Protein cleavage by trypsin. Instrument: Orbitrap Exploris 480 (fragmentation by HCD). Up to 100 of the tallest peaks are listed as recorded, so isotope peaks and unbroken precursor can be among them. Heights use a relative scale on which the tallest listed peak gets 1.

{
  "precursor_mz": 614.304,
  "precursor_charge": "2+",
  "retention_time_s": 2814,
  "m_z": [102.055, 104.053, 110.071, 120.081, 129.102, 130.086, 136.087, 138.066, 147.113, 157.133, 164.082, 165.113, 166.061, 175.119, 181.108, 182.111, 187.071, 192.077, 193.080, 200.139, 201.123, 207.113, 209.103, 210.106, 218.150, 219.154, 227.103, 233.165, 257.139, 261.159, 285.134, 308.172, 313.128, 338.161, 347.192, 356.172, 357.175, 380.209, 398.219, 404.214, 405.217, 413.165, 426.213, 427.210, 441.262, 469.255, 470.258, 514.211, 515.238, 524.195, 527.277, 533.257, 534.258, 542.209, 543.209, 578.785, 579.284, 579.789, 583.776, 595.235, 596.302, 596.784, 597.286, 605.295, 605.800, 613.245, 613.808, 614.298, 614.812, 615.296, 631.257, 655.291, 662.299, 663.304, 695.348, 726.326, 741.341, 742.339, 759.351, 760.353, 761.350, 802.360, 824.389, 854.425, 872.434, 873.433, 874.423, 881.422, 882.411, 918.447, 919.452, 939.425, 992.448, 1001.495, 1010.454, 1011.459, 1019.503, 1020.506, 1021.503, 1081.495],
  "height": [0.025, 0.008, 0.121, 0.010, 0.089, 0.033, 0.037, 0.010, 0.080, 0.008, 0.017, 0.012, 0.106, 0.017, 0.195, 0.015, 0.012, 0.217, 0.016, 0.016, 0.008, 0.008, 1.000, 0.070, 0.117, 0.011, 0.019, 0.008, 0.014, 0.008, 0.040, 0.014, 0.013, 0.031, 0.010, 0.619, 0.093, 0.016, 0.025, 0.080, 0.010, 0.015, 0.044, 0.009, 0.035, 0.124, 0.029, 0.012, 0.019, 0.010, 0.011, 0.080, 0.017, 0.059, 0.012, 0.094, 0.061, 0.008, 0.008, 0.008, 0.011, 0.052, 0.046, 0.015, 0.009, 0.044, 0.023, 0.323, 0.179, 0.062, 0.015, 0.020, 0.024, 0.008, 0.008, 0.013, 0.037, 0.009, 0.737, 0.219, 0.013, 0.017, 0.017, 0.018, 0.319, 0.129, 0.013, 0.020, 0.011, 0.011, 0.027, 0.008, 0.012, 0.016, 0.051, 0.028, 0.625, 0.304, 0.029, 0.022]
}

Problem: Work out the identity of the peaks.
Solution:
mz,ion
209.10,b2
759.35,y7
1019.50,y9
356.17,b3
872.43,y8
1020.51,y9 13C
760.35,y7 13C
181.11,a2
873.43,y8 13C
469.26,b4
110.07,immonium H
218.15,y2
578.79,y10^2
357.18,b3 13C
129.10,y1-H2O
533.26,y5
404.21,y4
147.11,y1
210.11,b2 13C
579.28,y10^2 13C
542.21,int(PEEGE)
1010.45,b9
613.25,int(PEEGEA)
285.13,int(HF)
741.34,y7-H2O
441.26,a4
130.09,y1-NH3
338.16,b3-H2O
470.26,b4 13C
1021.50,y9 13C2
1011.46,b9 13C
398.22,int(HFL)
102.06,immonium E
662.30,y6
1081.50,b10
881.42,b8
227.10,int(PE)
854.43,y8-H2O
534.26,y5 13C
824.39,b7
1001.50,y9-H2O
200.14,y2-H2O
605.30,precursor-H2O^2
413.17,int(PEEG)
182.11,a2 13C
257.14,int(HF-CO)
761.35,y7 13C2
543.21,int(PEEGE) 13C
187.07,int(EG)
992.45,b9-H2O
219.15,y2 13C
120.08,immonium F
405.22,y4 13C
347.19,y3
605.80,precursor-H2O^2 13C
742.34,y7-H2O 13C
663.30,y6 13C
201.12,y2-NH3
579.79,y10^2 13C2
233.17,int(FL-CO)
695.35,b6
261.16,int(FL)

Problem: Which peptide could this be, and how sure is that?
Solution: AHFLPEEGEAK 99%

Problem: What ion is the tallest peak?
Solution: m/z 209.103 is assigned as b2, that is, the first 2 residues (AH), charge 1+.

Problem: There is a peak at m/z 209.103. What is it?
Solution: Ion b2 is the peak at m/z 209.103: the first 2 residues (AH), charge 1+.